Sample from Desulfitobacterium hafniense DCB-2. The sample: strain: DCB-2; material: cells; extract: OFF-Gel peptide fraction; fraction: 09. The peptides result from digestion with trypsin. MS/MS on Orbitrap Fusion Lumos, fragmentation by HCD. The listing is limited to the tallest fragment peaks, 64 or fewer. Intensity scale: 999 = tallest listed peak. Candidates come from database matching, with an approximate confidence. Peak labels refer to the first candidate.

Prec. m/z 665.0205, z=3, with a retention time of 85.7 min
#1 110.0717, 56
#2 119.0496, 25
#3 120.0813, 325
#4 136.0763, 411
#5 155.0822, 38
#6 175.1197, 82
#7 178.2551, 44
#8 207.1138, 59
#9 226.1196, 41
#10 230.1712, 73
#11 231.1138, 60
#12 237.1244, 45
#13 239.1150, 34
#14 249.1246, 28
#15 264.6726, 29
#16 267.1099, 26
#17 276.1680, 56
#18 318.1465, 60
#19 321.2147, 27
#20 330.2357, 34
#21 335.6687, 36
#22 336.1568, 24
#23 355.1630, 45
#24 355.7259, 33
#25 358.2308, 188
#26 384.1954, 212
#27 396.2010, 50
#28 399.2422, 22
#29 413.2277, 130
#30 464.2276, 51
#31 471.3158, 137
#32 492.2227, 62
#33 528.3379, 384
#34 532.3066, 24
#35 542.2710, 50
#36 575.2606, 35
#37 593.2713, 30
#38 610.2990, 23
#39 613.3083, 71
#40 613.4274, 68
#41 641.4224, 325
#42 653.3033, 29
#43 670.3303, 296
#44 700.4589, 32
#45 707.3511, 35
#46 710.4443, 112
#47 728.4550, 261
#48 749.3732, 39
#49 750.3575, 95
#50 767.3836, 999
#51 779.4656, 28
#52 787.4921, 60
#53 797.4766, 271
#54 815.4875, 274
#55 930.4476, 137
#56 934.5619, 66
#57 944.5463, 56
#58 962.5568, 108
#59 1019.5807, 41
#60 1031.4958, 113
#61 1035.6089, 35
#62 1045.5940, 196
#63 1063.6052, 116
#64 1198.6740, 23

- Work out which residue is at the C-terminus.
  R, arginine.

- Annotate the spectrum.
  175.12 (y1), 276.17 (y2), 413.23 (y3), 542.27 (y4), 613.31 (y5), 670.33 (y6), 335.67 (y6 2+), 767.38 (y7), 384.20 (y7 2+), 930.45 (y8), 1031.50 (y9), 358.23 (b1), 471.32 (b2), 528.34 (b3), 641.42 (b4), 728.46 (b5), 815.49 (b6), 962.56 (b7), 1063.61 (b8), 396.20 (y3-NH3), 653.30 (y6-NH3), 749.37 (y7-H2O), 750.36 (y7-NH3), 710.44 (b5-H2O), 797.48 (b6-H2O), 944.55 (b7-H2O), 1045.59 (b8-H2O), 330.24 (a1), 613.43 (a4), 700.46 (a5), 787.49 (a6), 934.56 (a7), 1035.61 (a8), 155.08 (int(PG)), 226.12 (int(PGA)), 231.11 (int(FT-H2O)), 239.12 (int(HT)), 249.12 (int(FT)), 267.11 (int(EH)), 318.15 (int(YPG)), 336.16 (int(SFT)), 355.16 (int(PGAE)), 492.22 (int(PGAEH)), 593.27 (int(PGAEHT)), 110.07 (immonium H), 120.08 (immonium F), 136.08 (immonium Y), 230.17 (whole tag)

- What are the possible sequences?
  [+229.1629]-QLGLSSFTYPGAEHTR, high, 99%

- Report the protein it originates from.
  Metal dependent phosphohydrolase (Dhaf_4439, B8FVP2), residues 39 to 54.

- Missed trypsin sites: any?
  No site was missed.

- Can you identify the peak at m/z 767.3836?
  The peak at m/z 767.3836 comes from y7, that is, the last 7 residues (PGAEHTR), charge 1+.